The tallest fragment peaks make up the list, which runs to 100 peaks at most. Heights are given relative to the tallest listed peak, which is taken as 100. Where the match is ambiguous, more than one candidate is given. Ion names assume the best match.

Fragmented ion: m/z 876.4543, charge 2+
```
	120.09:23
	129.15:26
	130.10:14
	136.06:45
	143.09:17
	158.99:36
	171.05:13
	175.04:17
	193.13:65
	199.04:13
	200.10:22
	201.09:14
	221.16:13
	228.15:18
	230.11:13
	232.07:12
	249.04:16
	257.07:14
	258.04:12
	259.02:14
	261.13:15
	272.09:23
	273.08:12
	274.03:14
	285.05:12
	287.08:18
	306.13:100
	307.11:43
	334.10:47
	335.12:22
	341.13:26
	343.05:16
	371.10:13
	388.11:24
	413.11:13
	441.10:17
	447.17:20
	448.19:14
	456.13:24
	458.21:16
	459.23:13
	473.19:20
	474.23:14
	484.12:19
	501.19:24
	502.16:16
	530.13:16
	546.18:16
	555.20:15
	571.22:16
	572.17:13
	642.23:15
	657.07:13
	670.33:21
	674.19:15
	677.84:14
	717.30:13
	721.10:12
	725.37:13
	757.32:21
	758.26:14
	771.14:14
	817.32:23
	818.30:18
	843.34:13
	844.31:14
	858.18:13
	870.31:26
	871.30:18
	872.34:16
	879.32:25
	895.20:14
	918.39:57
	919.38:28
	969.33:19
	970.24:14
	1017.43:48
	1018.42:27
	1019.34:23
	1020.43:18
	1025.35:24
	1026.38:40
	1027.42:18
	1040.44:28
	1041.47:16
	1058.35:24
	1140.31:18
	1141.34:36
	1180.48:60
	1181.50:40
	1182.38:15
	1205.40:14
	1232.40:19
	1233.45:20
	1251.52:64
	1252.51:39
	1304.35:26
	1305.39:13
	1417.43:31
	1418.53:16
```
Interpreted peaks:
y10: 1251.52
y9: 1180.48
y7: 918.39
y8: 1017.43
imm. Y: 136.06
y10+i: 1252.51
b2: 158.99
y7+i: 919.38
y8+i: 1018.42
b4: 388.11
b5: 501.19
imm. F: 120.09
y6: 817.32
y2: 272.09
y5: 670.33
a5: 473.19
b5-NH3: 484.12
y3-NH3: 441.10
y1: 175.04
y4: 571.22
y3: 458.21
b6-NH3: 555.20
b3: 274.03
b4-NH3: 371.10
b7-H2O: 717.30
b6: 572.17
Suggested sequence: TGDNIAYVTFVLE(cam)PR (90%)
Modified residues: carbamidomethylation on E13 | Elemental formula: C79H122N20O25 | Monoisotopic mass: 1750.8890 Da | Explained intensity: 32% | Backbone bonds with an ion: 13 of 14 | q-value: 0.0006 | Measured neutral mass: 1750.894 Da

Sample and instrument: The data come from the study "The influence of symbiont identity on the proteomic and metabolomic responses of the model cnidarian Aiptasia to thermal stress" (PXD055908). The sample material stems from Exaiptasia diaphana. Proteins were proteolysed with trypsin. Precursors were fragmented using HCD; instrument: Orbitrap Fusion Lumos. Fragment m/z values are accurate only to about 0.5.